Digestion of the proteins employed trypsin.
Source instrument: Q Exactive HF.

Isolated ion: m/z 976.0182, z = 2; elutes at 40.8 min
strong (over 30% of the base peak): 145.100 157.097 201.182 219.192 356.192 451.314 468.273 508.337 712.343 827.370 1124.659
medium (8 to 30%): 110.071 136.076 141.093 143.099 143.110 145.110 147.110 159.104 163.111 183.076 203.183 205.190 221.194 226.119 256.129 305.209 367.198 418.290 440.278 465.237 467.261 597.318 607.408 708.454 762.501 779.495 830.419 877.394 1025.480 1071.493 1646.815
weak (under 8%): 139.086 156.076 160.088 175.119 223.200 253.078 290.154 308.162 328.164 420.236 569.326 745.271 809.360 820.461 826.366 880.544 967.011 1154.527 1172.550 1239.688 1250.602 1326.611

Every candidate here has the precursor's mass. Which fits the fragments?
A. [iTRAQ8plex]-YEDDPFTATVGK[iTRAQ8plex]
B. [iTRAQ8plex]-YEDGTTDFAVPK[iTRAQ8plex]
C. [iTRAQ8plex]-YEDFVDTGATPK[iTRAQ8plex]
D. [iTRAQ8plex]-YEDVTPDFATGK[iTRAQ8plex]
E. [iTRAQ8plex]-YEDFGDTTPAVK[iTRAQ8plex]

It's A: [iTRAQ8plex]-YEDDPFTATVGK[iTRAQ8plex].

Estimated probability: 99%
Peak assignments: 136.076 immonium Y; 157.097 int VG; 440.278 a1; 451.314 y1; 468.273 b1; 508.337 y2; 569.326 a2; 597.318 b2; 607.408 y3; 708.454 y4; 712.343 b3; 779.495 y5; 809.360 b4-H2O; 827.370 b4; 880.544 y6; 967.011 p-H2O^2+; 1071.493 b6; 1124.659 y8; 1154.527 b7-H2O; 1172.550 b7; 1239.688 y9; 1326.611 b9-H2O